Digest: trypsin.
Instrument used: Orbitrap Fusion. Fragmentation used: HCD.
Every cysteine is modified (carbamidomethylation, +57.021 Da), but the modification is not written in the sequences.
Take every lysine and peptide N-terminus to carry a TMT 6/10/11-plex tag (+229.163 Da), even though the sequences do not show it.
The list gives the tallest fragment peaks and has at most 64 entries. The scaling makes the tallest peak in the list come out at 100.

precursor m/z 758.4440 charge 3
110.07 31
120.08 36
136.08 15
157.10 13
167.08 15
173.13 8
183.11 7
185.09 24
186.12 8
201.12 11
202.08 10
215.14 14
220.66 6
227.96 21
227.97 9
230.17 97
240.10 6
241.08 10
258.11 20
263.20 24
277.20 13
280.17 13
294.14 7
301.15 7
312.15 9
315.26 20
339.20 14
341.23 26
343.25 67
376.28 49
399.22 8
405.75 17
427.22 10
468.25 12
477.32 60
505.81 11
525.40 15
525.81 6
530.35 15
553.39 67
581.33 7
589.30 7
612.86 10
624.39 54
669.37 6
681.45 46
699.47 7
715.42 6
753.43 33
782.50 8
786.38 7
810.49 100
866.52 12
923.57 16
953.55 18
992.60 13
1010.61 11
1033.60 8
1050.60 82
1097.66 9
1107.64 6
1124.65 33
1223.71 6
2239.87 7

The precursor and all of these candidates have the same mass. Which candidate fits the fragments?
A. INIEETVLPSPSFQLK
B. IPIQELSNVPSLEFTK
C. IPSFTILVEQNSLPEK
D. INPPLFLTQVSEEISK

B
Matched b and y fragment ions: 2 for A, 16 for B, 2 for C and 2 for D.

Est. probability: 0.99
Ions assigned:
810.49: b5
230.17: tag ion
1050.60: y7
553.39: b3
343.25: b1
477.32: y2
624.39: y3
376.28: y1
681.45: b4
120.08: imm F
753.43: y4
1124.65: b8
185.09: int. PS
258.11: int. QE
315.26: a1
953.55: y6
923.57: b6
167.08: int. PS-H2O
525.40: a3
339.20: int. PIQ
157.10: int. PS-CO
992.60: b7-H2O
866.52: y5
468.25: int. PIQE
1010.61: b7
201.12: int. LS
202.08: int. SN
427.22: int. PSLE
782.50: a5
173.13: int. LS-CO
183.11: int. LS-H2O
301.15: int. SNV
581.33: int. PIQEL
1223.71: b9
240.10: int. QE-H2O
525.81: y7²⁺